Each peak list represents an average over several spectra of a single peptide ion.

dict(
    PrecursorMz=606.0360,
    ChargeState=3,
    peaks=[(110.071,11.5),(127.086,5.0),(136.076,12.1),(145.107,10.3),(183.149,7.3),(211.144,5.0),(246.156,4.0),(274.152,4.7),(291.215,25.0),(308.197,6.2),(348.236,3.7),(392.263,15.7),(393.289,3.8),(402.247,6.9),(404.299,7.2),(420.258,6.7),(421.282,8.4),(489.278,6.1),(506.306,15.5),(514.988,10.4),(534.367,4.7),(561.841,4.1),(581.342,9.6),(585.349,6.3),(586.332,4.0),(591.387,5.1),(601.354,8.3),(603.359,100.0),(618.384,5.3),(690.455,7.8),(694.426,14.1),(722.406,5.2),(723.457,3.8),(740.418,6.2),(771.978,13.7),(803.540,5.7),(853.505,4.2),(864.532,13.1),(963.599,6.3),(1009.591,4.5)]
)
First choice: [+144.1021]-EPPLLLGVLHPNTK[+144.1021] (prob. 99%)
Chemical formula: C79[13C]6H142N20[15N]2O21
Explained intensity: 84%
Backbone bonds with an ion: 12 of 13
Fragment annotation: 603.359 = y4+; 291.215 = y1+; 392.263 = y2+; 506.306 = y3+; 694.426 = b5+; 771.978 = y13++; 864.532 = b7+; 110.071 = immonium H; 514.988 = y13+++; 145.107 = intact tag; 581.342 = b4+; 421.282 = PPLL internal; 183.149 = PL-CO internal; 585.349 = y4-H2O+; 963.599 = b8+; 308.197 = PPL internal; 740.418 = y5+; 489.278 = y3-NH3+; 618.384 = y10++; 722.406 = y5-H2O+; 591.387 = PPLLLG internal; 211.144 = PL internal; 274.152 = b1+; 534.367 = PPLLL internal; 1009.591 = y8+; 853.505 = y6+; 561.841 = y9++; 246.156 = a1+; 586.332 = y4-NH3+; 723.457 = y12++

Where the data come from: The specimen is from Plasmodium falciparum. Fragmentation was done with HCD.